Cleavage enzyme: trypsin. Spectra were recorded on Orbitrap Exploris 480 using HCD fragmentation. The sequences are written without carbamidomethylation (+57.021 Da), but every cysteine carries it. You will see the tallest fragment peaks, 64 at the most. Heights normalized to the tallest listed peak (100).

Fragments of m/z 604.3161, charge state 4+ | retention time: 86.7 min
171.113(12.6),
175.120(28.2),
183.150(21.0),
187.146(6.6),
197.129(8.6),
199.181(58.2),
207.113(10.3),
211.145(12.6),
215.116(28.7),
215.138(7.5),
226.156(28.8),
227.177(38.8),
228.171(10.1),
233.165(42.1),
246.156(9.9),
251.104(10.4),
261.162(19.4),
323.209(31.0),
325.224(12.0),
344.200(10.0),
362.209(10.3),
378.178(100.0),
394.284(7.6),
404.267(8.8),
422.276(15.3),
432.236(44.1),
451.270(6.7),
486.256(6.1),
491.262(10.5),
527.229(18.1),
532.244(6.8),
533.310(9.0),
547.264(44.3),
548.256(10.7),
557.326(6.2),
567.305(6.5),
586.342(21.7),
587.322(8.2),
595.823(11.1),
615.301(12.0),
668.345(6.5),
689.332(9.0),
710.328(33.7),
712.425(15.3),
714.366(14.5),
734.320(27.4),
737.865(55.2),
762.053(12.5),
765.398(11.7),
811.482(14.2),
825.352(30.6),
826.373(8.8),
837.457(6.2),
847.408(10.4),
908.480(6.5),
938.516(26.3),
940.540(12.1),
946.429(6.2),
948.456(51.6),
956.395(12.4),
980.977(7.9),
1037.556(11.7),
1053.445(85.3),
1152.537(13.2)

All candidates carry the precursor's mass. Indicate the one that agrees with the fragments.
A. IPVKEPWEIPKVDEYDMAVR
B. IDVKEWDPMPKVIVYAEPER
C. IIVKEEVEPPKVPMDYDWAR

It's C: IIVKEEVEPPKVPMDYDWAR.

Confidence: 99%
Fragment matches: 175.120: y1, 246.156: y2, 432.236: y3, 547.264: y4, 710.328: y5, 825.352: y6, 956.395: y7, 1053.445: y8, 527.229: y8 2+, 689.332: y11 2+, 737.865: y12 2+, 227.177: b2, 712.425: b6, 811.482: b7, 940.540: b8, 199.181: a2, 197.129: int(VP), 226.156: int(PK), 228.171: int(VK), 323.209: int(PPK), 325.224: int(PKV), 422.276: int(PPKV), 486.256: int(VKEE), 668.345: int(PKVPMD)